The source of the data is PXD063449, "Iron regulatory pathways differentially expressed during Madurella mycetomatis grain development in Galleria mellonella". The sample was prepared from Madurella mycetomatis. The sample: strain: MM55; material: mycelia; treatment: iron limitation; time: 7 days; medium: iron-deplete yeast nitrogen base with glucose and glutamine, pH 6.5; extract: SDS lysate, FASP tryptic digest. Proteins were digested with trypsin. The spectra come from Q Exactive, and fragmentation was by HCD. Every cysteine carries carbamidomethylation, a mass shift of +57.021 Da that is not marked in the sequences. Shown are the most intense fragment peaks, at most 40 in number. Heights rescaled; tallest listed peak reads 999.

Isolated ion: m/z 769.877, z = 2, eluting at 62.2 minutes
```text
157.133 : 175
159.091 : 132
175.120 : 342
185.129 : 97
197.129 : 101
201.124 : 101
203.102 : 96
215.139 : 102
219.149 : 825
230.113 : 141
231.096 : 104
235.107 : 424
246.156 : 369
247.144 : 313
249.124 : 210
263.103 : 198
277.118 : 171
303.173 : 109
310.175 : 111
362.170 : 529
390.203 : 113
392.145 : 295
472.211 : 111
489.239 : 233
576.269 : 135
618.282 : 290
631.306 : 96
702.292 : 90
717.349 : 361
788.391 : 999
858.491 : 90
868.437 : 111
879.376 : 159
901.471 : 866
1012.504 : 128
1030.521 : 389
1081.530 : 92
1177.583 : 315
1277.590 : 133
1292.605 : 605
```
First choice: FVDFEIAVENEAR (very strong, 99%)
Formula: C69H103N17O23
Calculated monoisotopic mass: 1537.7413 Da
Matched intensity: 81%
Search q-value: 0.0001
Measured neutral mass: 1537.739 Da
Residues the ladder does not order: F1-V2, N10-E11
Labelled peaks:
```text
157.133 : 175 int(IA-CO)
159.091 : 132 n/a
175.120 : 342 y1
185.129 : 97 int(IA)
197.129 : 101 n/a
201.124 : 101 n/a
203.102 : 96 n/a
215.139 : 102 n/a
219.149 : 825 a2
230.113 : 141 n/a
231.096 : 104 n/a
235.107 : 424 int(DF-CO)
246.156 : 369 y2
247.144 : 313 b2
249.124 : 210 int(FE-CO)
263.103 : 198 int(DF)
277.118 : 171 int(FE)
303.173 : 109 n/a
310.175 : 111 n/a
362.170 : 529 b3
390.203 : 113 int(FEI)
392.145 : 295 int(DFE)
472.211 : 111 y4-NH3
489.239 : 233 y4
576.269 : 135 n/a
618.282 : 290 y5
631.306 : 96 n/a
702.292 : 90 n/a
717.349 : 361 y6
788.391 : 999 y7
858.491 : 90 n/a
868.437 : 111 n/a
879.376 : 159 n/a
901.471 : 866 y8
1012.504 : 128 y9-H2O
1030.521 : 389 y9
1081.530 : 92 n/a
1177.583 : 315 y10
1277.590 : 133 n/a
1292.605 : 605 y11
```